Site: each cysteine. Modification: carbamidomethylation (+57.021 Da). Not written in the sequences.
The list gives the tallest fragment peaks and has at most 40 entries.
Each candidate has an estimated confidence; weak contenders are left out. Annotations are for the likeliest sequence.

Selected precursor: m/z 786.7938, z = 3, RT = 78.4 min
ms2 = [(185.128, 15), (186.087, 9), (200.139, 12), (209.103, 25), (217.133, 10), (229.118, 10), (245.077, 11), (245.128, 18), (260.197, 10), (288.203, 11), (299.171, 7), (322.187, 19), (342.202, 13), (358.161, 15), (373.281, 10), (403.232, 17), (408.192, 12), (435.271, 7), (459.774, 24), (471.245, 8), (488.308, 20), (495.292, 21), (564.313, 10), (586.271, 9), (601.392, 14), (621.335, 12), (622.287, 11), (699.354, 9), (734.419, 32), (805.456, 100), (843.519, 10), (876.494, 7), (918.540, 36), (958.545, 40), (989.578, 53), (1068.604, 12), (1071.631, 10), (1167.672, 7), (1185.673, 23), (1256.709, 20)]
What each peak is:
185.128 int LA
186.087 int AN
209.103 b2
229.118 int ID
245.077 int DE
260.197 y2
299.171 int LAN
322.187 b3
342.202 int IID
358.161 int IDE
373.281 y3
403.232 b8++
435.271 b4
459.774 b9++
471.245 int IDEI
488.308 y4
495.292 b10++
564.313 b5
601.392 y5
621.335 b6
734.419 b7
805.456 b8
843.519 y7
918.540 b9
958.545 y8
989.578 b10
1071.631 y9
1167.672 y10-H2O
1185.673 y10
1256.709 y11
Peptide candidates:
  AHILEGLALALANIDEIIDLIK 99%
Theoretical neutral mass: 2357.3570 Da
Error: +1.1 ppm
Matched intensity: 85%
Cleavages seen: 18 of 21
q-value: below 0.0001
From protein: DNA gyrase subunit A (gyrA, B6EN41)
Position in protein: 382-403
Order taken from the database: A1-H2, E16-I17, I21-K22

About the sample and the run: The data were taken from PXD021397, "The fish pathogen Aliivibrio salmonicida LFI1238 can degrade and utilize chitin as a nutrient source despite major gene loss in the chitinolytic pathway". Species: Aliivibrio salmonicida LFI1238. Sample conditions: strain: LFI1238; medium: minimal medium with 1% beta-chitin as sole carbon source; time: mid-exponential phase. Enzymatic digestion was performed using trypsin. MS/MS on Q Exactive, fragmentation by HCD.